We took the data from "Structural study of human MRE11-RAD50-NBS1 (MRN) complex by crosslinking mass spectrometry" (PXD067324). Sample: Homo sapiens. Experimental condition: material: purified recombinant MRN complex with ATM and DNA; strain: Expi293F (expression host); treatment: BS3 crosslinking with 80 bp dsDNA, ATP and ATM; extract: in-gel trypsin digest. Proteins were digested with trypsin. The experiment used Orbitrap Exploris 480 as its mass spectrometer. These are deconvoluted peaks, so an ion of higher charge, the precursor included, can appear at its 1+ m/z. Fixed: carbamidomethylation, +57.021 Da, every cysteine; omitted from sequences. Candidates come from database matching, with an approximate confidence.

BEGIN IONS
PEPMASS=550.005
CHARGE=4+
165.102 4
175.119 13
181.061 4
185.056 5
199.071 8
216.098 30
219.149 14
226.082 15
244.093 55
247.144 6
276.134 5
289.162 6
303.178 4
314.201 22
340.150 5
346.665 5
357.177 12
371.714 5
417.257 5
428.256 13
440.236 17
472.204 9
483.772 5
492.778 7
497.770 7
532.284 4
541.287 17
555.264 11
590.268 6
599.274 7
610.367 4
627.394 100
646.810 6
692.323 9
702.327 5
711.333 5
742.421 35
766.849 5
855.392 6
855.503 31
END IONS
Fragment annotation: 175.119 [y1]; 303.178 [y2]; 440.236 [y3]; 590.268 [y9^2]; 646.810 [y10^2]; 247.144 [b2]; 702.327 [y11-NH3^2]; 766.849 [y12-NH3^2]; 219.149 [a2]
Peptide: VFQGTDEQLN(-nh3)DLYHNHQR
Est. probability: 20%
Also possible: VFQGTDEQLNDLYHN(-nh3)HQR (20%)